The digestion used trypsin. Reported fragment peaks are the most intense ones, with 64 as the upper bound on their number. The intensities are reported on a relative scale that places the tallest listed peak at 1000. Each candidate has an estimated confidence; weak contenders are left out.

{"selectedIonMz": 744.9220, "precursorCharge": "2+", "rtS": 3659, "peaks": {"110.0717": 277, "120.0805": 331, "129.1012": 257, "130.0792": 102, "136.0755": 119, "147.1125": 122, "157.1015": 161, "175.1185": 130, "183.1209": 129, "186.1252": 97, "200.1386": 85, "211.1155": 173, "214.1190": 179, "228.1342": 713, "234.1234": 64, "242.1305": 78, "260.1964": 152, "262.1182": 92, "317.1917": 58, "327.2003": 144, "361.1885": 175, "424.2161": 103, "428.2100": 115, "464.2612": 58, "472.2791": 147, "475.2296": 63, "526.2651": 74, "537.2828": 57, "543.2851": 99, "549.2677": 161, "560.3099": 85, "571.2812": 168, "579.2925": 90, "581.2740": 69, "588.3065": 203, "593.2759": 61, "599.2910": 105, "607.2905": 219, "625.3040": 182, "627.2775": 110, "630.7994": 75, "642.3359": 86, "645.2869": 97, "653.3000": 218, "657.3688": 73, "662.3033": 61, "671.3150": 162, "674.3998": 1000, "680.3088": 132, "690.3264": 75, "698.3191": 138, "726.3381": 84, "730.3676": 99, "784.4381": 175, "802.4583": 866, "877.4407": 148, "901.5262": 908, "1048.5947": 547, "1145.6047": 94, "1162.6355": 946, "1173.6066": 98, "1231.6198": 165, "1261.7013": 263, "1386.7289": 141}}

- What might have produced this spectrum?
  LNVNFVQPLFAAR - 99%

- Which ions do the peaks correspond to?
  y1 +R = 175.1185, y3 +AA = 317.1917, y4 +F = 464.2612, y6 +PL = 674.3998, y7 +Q = 802.4583, y8 +V = 901.5262, y9 +F = 1048.5947, y10 +N = 1162.6355, y11 +V = 1261.7013, b2 +LN = 228.1342, b3 +V = 327.2003, b5 +NF = 588.3065, y6-NH3 = 657.3688, y10-NH3 = 1145.6047, b4-NH3 = 424.2161, b5-NH3 = 571.2812, a2 = 200.1386, int(NV-CO) = 186.1252, int(NV) = 214.1190, int(NF-CO) = 234.1234, int(NF) = 262.1182, int(VNF) = 361.1885, int(NVNF) = 475.2296, Imm-F = 120.0805